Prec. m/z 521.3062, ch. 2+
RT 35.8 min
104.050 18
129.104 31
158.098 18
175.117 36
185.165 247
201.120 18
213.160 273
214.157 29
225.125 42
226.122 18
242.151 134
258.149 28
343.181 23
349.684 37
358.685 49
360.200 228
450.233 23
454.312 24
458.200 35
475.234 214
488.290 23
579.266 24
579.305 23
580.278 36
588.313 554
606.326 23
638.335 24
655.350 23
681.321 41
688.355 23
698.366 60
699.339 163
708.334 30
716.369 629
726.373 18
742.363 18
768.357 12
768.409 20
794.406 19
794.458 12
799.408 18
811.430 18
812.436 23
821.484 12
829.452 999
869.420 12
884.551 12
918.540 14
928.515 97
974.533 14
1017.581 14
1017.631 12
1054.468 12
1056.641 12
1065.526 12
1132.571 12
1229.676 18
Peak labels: 175.117: y1 +R, 360.200: y3 +NA, 475.234: y4 +D, 588.313: y5 +I, 716.369: y6 +Q, 358.685: y6²⁺, 829.452: y7 +L, 928.515: y8 +V, 213.160: b2 +LV, 458.200: y4-NH3, 698.366: y6-H2O, 699.339: y6-NH3, 349.684: y6-H2O²⁺, 811.430: y7-H2O, 812.436: y7-NH3, 185.165: a2, 214.157: internal LQ-CO, 242.151: internal LQ
First choice: LVLQIDNAR (0.90) or IVLQIDNAR (0.05)
Leucine and isoleucine cannot be told apart here.
Monoisotopic mass: 1040.5978 Da | Mass error: +0.0 ppm | Intensity explained: 83% | Cleavages seen: 7 of 8 | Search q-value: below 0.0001 | Neutral mass: 1040.598 Da | Stretches of unproven order: N7-A8

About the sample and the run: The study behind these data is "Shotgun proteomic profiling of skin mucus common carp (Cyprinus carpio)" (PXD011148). Sample species: Cyprinus carpio. Digestion protease: trypsin. Mass spectrometer used: TripleTOF 5600.